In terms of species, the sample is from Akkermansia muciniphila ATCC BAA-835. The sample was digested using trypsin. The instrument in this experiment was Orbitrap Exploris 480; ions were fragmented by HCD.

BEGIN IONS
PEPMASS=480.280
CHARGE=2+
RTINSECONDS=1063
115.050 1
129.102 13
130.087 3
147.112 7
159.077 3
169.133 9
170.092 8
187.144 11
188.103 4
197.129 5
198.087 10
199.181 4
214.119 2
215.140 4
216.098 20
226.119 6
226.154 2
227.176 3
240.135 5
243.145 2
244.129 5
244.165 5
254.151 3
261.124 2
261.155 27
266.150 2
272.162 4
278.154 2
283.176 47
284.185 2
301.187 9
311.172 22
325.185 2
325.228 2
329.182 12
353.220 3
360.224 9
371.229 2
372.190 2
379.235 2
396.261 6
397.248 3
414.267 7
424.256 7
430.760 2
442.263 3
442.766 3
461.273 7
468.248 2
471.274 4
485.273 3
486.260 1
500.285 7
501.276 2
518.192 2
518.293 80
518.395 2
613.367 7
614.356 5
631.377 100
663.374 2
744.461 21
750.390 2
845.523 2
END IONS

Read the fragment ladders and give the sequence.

The precursor ion at m/z 480.280 carries charge 2+, so its neutral mass is 958.545 Da.

y-ion series, C-terminus onward, starting at 19.018 (water plus a proton):
y1 147.112: +128.094 = K
y2 261.155: +114.043 = N
y3 360.224: +99.069 = V
y4 461.273: +101.049 = T
y5 518.293: +57.020 = G
y6 631.377: +113.084 = L/I
y7 744.461: +113.084 = L/I
From: last y ion; to: whole peptide (MH+); difference: 215.09 = maybe N + T, or Q + S; order not shown

b ladder as read from the N-terminus, with a proton (1.007) as the base:
b(n) 115.050: +114.043 = possibly N, or G + G
b(n) 216.098: +101.048 = T
b(n) 329.182: +113.084 = L/I
b(n) 442.263: +113.081 = L/I

These steps get as far as <114.043>TLLGTVNK, leaving the gaps open. Mass does not tell L from I, so L stands for either.

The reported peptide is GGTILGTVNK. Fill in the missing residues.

The gap of 114.043 is GG, calculated 114.043.
The whole peptide comes to 958.545 Da, against 958.545 measured.

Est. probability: 99%
Identified fragments:
115.05	b2
129.10	y1-H2O
130.09	y1-NH3
147.11	y1
159.08	GT internal
187.14	TI-CO internal
188.10	a3
197.13	TI-H2O internal
198.09	b3-H2O
199.18	IL-CO internal
214.12	VN internal
215.14	TI internal
216.10	b3
227.18	IL internal
243.15	y2-H2O
244.13	y2-NH3
254.15	GTI-H2O internal
261.16	y2
272.16	GTI internal
301.19	a4
311.17	b4-H2O
329.18	b4
360.22	y3
371.23	LGTV internal
372.19	GTVN internal
414.27	a5
424.26	b5-H2O
442.26	b5
442.77	y9-H2O++
461.27	y4
471.27	prec-H2O++
500.29	y5-H2O
518.29	y5
613.37	y6-H2O
614.36	y6-NH3
631.38	y6
744.46	y7